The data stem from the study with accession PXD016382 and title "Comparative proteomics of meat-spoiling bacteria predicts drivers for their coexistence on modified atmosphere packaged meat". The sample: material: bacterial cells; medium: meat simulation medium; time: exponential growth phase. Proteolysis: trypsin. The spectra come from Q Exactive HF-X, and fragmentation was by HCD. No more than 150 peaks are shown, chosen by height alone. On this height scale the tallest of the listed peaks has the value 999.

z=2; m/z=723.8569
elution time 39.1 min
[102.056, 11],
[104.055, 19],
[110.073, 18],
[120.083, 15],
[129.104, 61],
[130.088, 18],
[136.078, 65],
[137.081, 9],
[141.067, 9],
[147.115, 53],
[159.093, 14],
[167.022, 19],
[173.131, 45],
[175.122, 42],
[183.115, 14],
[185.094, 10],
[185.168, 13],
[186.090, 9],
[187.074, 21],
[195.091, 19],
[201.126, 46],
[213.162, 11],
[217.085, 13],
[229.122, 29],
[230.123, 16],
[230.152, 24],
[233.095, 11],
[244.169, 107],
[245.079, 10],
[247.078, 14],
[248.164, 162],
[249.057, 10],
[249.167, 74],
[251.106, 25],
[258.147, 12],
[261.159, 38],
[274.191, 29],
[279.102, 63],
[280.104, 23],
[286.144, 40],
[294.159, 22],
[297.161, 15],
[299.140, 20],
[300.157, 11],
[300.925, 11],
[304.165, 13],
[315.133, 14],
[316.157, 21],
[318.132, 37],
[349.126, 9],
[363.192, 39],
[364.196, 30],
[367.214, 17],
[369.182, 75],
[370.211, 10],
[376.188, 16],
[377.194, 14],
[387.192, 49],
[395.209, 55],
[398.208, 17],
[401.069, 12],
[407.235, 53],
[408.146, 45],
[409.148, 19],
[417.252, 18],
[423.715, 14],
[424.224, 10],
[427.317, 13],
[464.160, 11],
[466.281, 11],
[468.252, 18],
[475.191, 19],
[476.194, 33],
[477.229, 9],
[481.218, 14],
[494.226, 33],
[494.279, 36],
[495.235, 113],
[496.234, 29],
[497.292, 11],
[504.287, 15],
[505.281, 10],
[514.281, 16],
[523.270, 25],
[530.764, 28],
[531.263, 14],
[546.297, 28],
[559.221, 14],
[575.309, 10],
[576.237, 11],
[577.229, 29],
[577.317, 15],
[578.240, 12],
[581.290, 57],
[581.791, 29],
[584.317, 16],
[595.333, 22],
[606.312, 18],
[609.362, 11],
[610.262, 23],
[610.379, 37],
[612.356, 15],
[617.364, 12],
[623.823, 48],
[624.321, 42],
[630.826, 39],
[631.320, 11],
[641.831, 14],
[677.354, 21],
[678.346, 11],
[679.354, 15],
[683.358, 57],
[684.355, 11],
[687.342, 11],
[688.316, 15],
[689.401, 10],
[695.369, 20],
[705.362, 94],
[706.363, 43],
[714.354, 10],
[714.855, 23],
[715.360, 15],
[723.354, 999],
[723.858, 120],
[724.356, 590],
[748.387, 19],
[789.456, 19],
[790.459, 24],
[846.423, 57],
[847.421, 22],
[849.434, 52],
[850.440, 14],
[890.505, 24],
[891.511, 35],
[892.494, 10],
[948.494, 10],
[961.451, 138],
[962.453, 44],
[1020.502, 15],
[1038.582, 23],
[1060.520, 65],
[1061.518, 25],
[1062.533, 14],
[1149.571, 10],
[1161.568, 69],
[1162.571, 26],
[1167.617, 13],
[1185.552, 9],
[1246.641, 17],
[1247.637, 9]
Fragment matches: imm. E at 102.056 | imm. H at 110.073 | imm. Y at 136.078 | imm. Y isotope at 137.081 | y1+ at 175.122 | b2+ at 187.074 | a3+ at 258.147 | b3+ at 286.144 | y2+ at 304.165 | DVT internal at 316.157 | b4-H2O+ at 369.182 | b4+ at 387.192 | y3+ at 417.252 | y6++ at 423.715 | b5-H2O+ at 468.252 | y8++ at 530.764 | y8++ isotope at 531.263 | y4+ at 546.297 | y9++ at 581.290 | y9++ isotope at 581.791 | y10++ at 630.826 | y5+ at 683.358 | y5+ isotope at 684.355 | p-H2O++ at 714.855 | p-H2O++ isotope at 715.360 | p++ at 723.858 | y6+ at 846.423 | y6+ isotope at 847.421 | y7+ at 961.451 | y7+ isotope at 962.453 | y8+ at 1060.520 | y8+ isotope at 1061.518 | y9+ at 1161.568 | y9+ isotope at 1162.571
Peptide: ADVTVDYHEIER [very high]
Modifications: none
Error: +14.2 ppm
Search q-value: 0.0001
Species: Brochothrix thermosphacta
Observed mass: 1445.699 Da
Residues the ladder does not order: A1-D2